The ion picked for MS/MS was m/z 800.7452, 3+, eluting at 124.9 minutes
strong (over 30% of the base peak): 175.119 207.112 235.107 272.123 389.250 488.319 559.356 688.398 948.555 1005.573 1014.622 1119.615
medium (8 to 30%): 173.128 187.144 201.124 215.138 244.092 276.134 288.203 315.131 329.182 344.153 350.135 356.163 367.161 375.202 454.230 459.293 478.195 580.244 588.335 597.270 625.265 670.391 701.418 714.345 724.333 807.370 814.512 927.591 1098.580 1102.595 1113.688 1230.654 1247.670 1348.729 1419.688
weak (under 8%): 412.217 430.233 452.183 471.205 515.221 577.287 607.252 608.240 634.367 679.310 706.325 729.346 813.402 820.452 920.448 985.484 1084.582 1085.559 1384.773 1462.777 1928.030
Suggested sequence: YADQFVTLNTQNGFLEAVTLR
Confidence: 0.99
Modified residues: none; Elemental formula: C108H166N28O34; Calculated mass: 2399.2121 Da; Explained intensity: 73%; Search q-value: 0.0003; Protein: Complement C5 isoform X1 (c5, A0A1S3PRG9); Species: Salmo salar; Neutral mass: 2399.214 Da
Fragment assignments:
173.128,internal-VT-CO
175.119,y1
187.144,internal-TL-CO
201.124,internal-VT
207.112,a2
215.138,internal-TL
235.107,b2
244.092,internal-DQ
276.134,internal-QF
288.203,y2
315.131,internal-ADQ
329.182,internal-TLN
350.135,b3
375.202,internal-QFV
389.250,y3
430.233,internal-TLNT
478.195,b4
488.319,y4
559.356,y5
597.270,a5
607.252,b5-H2O
608.240,b5-NH3
625.265,b5
670.391,y6-H2O
688.398,y6
706.325,b6-H2O
724.333,b6
807.370,b7-H2O
920.448,b8-H2O
948.555,y8
1005.573,y9
1102.595,y10-NH3
1119.615,y10
1230.654,y11-NH3
1247.670,y11
1348.729,y12
1462.777,y13

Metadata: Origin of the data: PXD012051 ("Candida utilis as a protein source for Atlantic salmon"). Species of origin: Salmo salar. Sample conditions: material: blood plasma. The proteins were cleaved with trypsin. Spectrometer: Q Exactive.